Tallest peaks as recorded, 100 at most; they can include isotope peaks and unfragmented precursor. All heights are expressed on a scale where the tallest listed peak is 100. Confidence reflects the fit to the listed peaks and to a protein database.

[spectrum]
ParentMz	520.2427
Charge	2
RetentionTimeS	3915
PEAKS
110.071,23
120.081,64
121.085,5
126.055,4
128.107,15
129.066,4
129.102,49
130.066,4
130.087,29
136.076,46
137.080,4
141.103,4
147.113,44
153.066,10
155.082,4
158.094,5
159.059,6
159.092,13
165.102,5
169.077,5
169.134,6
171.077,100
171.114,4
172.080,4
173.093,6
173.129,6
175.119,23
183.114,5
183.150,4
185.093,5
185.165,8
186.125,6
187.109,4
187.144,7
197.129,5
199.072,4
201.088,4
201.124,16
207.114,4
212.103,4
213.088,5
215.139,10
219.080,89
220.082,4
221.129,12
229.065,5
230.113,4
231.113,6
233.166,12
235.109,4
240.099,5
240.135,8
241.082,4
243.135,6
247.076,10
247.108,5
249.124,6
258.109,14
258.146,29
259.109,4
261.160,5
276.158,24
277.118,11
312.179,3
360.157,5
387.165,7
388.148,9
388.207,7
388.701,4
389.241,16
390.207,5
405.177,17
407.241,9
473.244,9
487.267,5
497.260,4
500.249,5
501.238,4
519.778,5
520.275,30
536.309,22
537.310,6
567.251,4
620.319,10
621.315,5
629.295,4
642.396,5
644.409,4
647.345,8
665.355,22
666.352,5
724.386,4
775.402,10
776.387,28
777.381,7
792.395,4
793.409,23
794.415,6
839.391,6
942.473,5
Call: DMQEFIEK (prob. 99%)
Elemental formula: C45H70N10O16S | Monoisotopic mass: 1038.4692 Da | Precursor error: +1.6 ppm | Share of listed intensity explained: 45% | From protein: palmitoyl-protein hydrolase (692950, Q2F5Q1) | Residues: 207-214 | Organism: Bombyx mori | Observed mass: 1038.471 Da
Fragment ions: immonium F (120.081); immonium F M+1 (121.085); y1-H2O (129.102); y1-NH3 (130.087); y1 (147.113); a2 (219.080); a2 M+1 (220.082); b2-H2O (229.065); b2 (247.076); y2-H2O (258.146); y2 (276.158); int QEF-H2O (387.165); y6-H2O 2+ (388.207); y6-NH3 2+ (388.701); y3 (389.241); int EFI (390.207); int QEF (405.177); y4 (536.309); y4 M+1 (537.310); y5-H2O (647.345); y5 (665.355); y6-H2O (775.402); y6-NH3 (776.387); y6 (793.409); y6 M+1 (794.415)

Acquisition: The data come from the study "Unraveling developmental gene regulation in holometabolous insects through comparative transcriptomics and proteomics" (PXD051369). Material from Bombyx mori was analysed. The sample: material: whole animal; time: pupa, day 3 post-pupation; stage: pupa. The peptides come from proteins digested with trypsin. Instrument: Orbitrap Exploris 480; fragmentation: HCD.